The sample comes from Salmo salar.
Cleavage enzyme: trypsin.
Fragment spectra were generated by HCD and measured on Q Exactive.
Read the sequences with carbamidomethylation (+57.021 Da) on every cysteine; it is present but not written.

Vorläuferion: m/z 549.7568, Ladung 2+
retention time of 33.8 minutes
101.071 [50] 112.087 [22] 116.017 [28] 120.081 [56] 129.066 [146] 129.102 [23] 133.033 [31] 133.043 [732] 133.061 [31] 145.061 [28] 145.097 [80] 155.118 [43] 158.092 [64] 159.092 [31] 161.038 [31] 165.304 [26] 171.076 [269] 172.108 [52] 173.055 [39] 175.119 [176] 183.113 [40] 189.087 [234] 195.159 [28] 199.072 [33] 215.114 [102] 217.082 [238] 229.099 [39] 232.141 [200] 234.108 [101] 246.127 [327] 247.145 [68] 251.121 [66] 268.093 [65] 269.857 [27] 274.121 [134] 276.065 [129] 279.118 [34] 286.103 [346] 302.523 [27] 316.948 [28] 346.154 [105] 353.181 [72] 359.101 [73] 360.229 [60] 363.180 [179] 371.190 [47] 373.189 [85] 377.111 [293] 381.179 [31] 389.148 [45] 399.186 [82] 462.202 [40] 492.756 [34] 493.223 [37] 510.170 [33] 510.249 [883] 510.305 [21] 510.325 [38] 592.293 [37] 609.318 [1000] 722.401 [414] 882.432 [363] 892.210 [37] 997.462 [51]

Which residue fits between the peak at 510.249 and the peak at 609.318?
For a gap of 99.069, the match is valine (V), with residue mass 99.068.

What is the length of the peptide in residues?
9 amino acid residues.

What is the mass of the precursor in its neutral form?
It comes to 1097.499 Da, via (m/z − 1.00728) × 2.

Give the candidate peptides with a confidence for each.
  TDCLVFMGR, confident, 99%

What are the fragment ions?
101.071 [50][?] 112.087 [22][immonium R-NH3] 116.017 [28][?] 120.081 [56][immonium F] 129.066 [146][?] 129.102 [23][?] 133.033 [31][?] 133.043 [732][immonium C(cam)] 133.061 [31][?] 145.061 [28][?] 145.097 [80][?] 155.118 [43][?] 158.092 [64][y1-NH3] 159.092 [31][?] 161.038 [31][?] 165.304 [26][?] 171.076 [269][?] 172.108 [52][?] 173.055 [39][?] 175.119 [176][y1] 183.113 [40][?] 189.087 [234][a2] 195.159 [28][?] 199.072 [33][b2-H2O] 215.114 [102][y2-NH3] 217.082 [238][b2] 229.099 [39][?] 232.141 [200][y2] 234.108 [101][?] 246.127 [327][internal CL-CO] 247.145 [68][internal VF] 251.121 [66][internal FM-CO] 268.093 [65][?] 269.857 [27][?] 274.121 [134][internal CL] 276.065 [129][internal DC] 279.118 [34][internal FM] 286.103 [346][?] 302.523 [27][?] 316.948 [28][?] 346.154 [105][y3-NH3] 353.181 [72][?] 359.101 [73][b3-H2O] 360.229 [60][internal LVF] 363.180 [179][y3] 371.190 [47][?] 373.189 [85][internal CLV] 377.111 [293][b3] 381.179 [31][?] 389.148 [45][internal DCL] 399.186 [82][?] 462.202 [40][?] 492.756 [34][?] 493.223 [37][y4-NH3] 510.170 [33][?] 510.249 [883][y4] 510.305 [21][?] 510.325 [38][?] 592.293 [37][y5-NH3] 609.318 [1000][y5] 722.401 [414][y6] 882.432 [363][y7] 892.210 [37][?] 997.462 [51][y8]

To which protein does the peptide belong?
Heparin cofactor 2 (LOC106603687, A0A1S3RLE8), residues 498 to 506; it is shared, with other genes numbering 1.

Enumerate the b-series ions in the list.
b2 and b3.

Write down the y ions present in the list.
y1, y2, y3, y4, y5, y6, y7 and y8.

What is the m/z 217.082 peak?
The ion at m/z 217.082 is b2, corresponding to the first 2 residues (TD), charge 1+.